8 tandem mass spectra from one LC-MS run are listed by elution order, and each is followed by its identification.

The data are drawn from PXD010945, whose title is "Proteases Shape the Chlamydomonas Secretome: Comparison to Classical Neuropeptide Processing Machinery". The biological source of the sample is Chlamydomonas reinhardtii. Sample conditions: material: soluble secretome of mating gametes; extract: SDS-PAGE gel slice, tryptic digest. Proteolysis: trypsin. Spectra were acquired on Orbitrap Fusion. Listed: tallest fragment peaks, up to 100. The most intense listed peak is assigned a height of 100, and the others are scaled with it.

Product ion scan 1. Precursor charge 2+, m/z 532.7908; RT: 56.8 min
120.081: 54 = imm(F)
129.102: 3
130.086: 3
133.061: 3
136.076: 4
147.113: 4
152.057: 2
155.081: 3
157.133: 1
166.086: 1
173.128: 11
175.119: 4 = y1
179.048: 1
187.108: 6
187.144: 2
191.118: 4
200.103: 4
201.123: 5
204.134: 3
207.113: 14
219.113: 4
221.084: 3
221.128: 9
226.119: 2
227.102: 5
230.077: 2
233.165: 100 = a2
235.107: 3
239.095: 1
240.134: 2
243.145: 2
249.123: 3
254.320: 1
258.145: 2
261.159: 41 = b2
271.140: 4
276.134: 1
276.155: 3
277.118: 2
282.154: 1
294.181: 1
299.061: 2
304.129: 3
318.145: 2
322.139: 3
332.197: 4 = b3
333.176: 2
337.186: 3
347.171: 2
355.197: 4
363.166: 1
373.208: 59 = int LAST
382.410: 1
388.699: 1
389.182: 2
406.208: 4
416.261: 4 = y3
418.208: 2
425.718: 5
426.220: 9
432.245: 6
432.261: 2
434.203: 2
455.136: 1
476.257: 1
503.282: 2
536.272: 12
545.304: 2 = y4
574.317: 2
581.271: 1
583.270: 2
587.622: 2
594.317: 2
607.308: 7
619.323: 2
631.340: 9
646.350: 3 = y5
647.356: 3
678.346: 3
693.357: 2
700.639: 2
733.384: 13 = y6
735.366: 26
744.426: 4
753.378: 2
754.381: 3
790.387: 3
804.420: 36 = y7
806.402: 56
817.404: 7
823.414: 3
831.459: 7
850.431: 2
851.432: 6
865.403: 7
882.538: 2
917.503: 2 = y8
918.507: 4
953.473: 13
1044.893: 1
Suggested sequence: FLASTEQLR - 99%

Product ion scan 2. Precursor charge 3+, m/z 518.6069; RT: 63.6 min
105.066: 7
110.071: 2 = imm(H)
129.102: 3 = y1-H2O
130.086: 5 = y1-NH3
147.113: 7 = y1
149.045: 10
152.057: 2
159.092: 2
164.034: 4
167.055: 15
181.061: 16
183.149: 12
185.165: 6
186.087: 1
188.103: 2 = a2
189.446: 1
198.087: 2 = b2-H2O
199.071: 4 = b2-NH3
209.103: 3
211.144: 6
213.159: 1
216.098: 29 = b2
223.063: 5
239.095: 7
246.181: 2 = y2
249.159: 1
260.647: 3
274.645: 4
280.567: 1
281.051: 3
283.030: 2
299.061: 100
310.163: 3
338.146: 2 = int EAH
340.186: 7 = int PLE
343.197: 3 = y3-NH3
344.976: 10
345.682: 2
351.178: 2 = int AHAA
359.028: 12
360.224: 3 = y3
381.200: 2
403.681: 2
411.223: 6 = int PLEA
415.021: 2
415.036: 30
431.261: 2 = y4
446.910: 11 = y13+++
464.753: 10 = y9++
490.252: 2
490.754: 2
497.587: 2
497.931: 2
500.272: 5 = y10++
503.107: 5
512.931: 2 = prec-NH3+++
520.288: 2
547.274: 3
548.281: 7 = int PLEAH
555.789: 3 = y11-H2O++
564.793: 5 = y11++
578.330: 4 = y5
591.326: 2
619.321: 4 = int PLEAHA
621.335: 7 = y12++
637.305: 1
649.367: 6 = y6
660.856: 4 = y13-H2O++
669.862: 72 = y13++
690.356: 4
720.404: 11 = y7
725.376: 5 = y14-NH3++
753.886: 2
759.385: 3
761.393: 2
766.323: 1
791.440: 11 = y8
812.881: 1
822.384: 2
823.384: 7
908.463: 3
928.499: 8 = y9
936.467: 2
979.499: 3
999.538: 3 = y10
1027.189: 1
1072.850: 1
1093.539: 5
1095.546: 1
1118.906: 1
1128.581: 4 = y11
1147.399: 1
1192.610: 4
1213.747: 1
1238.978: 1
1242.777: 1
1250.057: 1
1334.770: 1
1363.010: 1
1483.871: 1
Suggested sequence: SQPLEAHAAAFANVK - 99%

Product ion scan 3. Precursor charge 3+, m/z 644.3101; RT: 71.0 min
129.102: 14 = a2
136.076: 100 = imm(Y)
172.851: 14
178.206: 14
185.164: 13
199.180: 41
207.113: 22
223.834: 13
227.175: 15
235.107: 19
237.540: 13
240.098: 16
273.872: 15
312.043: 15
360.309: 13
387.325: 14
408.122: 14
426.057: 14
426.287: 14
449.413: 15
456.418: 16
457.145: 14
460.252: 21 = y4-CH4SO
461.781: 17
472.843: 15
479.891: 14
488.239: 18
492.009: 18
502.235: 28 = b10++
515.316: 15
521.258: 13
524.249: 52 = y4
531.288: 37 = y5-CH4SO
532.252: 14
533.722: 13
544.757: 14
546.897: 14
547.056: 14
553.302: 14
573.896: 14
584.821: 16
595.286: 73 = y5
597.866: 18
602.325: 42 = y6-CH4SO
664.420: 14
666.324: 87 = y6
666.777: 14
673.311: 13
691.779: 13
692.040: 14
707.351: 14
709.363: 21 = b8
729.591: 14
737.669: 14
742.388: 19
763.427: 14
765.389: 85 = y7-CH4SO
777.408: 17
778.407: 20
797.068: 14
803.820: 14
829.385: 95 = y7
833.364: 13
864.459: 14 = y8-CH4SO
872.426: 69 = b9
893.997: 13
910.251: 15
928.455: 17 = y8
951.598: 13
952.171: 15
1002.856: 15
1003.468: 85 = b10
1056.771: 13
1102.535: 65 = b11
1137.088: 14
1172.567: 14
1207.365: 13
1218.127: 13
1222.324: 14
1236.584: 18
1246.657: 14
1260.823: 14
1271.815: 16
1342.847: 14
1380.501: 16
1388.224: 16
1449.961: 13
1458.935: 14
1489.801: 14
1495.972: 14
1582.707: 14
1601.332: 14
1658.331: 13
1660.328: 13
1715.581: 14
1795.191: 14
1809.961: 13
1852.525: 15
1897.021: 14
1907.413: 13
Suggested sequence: GVLHSTGGYMVYAATTM(ox)R - 90%

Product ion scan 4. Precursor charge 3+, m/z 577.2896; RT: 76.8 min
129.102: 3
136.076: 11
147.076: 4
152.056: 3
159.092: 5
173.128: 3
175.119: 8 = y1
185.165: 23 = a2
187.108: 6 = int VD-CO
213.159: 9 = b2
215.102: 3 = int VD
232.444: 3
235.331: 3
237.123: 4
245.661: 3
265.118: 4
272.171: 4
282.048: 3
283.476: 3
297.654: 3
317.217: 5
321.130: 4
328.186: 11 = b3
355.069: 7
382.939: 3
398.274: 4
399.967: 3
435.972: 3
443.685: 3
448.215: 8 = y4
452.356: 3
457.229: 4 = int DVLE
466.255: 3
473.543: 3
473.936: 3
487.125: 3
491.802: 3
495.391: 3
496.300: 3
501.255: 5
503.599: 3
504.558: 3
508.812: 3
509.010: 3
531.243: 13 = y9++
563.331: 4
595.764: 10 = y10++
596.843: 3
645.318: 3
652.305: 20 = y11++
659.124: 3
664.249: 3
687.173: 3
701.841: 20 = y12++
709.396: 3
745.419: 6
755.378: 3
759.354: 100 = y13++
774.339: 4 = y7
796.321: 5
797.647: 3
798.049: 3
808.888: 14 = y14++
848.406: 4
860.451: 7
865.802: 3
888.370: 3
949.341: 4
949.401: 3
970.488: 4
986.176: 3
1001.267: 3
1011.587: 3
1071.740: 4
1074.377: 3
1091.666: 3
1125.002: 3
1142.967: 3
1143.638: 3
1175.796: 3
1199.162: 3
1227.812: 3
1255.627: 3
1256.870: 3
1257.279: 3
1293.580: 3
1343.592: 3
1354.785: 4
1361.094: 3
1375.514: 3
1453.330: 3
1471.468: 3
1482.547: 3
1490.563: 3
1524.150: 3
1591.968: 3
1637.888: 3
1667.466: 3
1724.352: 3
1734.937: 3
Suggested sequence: IVDVLEMRPNDASDR - 99%

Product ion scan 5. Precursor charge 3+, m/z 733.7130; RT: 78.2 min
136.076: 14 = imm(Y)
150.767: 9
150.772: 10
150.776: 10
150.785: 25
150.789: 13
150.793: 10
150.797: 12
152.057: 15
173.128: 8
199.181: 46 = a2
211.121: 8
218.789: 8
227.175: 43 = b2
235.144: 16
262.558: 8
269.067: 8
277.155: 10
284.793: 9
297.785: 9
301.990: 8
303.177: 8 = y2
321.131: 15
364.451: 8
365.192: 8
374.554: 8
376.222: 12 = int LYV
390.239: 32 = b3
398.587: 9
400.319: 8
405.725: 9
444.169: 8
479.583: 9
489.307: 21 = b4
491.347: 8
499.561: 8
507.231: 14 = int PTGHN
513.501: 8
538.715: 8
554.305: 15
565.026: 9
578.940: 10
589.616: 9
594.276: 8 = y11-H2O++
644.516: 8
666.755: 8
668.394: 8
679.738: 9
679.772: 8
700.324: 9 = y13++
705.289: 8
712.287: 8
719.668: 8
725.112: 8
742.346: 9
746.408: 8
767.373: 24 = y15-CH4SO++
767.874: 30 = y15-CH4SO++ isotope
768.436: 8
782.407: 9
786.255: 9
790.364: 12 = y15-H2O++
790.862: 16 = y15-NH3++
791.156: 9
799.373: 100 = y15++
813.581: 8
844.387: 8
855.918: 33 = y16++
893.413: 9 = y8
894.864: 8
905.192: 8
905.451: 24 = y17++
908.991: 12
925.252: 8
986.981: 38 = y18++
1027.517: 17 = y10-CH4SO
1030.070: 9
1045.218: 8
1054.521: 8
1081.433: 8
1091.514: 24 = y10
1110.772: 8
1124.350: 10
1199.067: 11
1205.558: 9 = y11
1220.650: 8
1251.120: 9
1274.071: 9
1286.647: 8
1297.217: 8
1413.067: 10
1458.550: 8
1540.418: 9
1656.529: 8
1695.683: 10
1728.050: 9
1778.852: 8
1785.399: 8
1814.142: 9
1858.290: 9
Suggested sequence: LLYVIPTGHNPTGAVM(ox)SEQR - 90%

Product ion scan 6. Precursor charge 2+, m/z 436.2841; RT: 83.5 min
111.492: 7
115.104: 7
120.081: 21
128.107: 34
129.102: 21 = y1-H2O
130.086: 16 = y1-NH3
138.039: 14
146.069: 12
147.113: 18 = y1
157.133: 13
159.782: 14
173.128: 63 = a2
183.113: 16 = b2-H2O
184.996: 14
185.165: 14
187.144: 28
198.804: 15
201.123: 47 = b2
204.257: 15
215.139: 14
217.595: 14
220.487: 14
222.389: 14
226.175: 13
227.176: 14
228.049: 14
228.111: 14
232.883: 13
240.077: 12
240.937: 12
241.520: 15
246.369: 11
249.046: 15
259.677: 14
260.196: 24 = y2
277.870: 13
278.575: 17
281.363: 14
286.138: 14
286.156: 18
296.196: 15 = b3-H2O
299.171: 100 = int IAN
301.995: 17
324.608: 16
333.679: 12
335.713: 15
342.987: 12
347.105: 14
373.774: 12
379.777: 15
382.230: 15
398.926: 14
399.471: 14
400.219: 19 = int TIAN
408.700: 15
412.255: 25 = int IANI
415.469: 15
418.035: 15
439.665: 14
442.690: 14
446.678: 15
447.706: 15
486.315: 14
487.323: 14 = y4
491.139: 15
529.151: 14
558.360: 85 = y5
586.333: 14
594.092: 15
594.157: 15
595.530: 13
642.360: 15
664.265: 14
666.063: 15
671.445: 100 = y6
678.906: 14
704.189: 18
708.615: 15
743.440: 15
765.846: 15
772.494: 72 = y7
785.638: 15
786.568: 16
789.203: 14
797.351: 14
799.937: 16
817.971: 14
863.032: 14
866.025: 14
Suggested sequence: VTIANILK - 99%

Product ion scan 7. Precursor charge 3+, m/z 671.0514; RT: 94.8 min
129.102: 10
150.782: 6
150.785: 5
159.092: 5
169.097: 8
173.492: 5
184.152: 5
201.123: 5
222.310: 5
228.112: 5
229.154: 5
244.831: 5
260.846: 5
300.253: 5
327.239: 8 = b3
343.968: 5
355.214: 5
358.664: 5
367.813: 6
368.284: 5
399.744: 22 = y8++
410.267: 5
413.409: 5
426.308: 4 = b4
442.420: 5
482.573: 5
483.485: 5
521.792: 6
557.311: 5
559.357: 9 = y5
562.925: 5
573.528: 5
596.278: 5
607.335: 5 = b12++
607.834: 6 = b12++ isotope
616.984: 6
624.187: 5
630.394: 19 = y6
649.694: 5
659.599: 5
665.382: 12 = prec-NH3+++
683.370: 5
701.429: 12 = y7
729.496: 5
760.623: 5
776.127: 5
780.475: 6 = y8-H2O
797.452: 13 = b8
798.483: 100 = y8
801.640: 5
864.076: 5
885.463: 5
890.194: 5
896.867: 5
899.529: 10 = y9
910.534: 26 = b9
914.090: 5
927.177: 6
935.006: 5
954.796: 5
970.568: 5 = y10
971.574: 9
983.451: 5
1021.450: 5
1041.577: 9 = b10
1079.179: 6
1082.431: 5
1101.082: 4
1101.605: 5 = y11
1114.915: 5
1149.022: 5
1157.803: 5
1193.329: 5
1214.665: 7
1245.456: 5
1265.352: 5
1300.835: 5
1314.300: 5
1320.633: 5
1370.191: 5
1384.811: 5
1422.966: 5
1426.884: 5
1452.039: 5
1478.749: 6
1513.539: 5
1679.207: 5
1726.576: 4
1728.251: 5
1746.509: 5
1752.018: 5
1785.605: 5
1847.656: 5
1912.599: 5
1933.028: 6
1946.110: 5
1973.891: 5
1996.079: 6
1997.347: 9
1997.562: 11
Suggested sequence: KVVVGQDALMATPAASALIR - 99%

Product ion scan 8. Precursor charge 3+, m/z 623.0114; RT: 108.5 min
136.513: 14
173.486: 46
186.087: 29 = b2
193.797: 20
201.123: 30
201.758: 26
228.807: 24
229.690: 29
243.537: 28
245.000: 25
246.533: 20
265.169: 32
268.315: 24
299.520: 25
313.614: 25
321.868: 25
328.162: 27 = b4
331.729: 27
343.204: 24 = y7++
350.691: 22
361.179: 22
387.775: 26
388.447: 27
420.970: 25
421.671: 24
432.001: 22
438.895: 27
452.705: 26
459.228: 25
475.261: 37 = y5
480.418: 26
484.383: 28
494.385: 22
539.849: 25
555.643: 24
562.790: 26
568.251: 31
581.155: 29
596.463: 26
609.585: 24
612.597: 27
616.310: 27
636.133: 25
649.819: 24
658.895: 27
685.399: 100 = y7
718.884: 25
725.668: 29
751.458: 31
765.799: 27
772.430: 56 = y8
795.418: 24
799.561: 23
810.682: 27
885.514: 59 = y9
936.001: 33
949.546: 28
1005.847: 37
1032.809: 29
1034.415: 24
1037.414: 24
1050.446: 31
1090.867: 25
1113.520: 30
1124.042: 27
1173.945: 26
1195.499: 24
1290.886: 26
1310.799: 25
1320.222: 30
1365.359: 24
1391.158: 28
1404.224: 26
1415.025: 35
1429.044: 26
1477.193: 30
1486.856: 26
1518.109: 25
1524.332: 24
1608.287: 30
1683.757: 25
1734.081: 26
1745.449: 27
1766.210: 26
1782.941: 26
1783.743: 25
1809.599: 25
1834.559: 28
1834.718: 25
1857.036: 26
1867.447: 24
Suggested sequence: NAAALGAWQVISPIAATGR - 90%